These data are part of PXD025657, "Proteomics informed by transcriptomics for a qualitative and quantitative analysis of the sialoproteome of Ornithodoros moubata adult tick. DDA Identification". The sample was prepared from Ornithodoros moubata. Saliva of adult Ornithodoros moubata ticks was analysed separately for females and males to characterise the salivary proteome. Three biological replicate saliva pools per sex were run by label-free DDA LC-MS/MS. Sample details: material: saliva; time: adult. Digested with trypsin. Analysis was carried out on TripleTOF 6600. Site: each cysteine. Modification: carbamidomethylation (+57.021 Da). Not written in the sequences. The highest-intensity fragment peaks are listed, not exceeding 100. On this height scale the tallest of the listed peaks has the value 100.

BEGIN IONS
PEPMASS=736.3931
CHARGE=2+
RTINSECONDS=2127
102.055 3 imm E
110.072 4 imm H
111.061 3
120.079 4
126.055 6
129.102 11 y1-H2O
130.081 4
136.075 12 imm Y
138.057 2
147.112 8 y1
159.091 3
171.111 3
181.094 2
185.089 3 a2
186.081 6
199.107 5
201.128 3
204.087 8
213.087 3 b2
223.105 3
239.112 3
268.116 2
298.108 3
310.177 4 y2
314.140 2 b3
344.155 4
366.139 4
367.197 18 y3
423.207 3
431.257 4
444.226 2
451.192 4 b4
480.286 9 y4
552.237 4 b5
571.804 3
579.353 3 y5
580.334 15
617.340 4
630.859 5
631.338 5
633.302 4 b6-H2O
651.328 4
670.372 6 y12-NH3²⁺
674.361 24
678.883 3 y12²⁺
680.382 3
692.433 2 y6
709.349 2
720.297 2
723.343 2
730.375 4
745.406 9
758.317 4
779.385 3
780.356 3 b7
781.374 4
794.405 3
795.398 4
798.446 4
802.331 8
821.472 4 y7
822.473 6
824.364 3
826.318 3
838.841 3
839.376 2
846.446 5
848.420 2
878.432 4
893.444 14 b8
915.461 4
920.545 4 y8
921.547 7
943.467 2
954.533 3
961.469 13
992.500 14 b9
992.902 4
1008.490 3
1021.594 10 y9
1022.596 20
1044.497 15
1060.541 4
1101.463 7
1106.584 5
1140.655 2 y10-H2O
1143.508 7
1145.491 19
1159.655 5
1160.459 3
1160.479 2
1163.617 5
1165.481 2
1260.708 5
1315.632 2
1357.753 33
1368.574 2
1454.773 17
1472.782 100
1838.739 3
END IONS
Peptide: DPTHTVEIVIGYK
Confidence in the match: 0.99
Modified residues: none | Molecular formula: C67H106N16O21 | Calculated mass: 1470.7718 Da | Mass error: -0.1 ppm | Bond coverage: 12 of 12 | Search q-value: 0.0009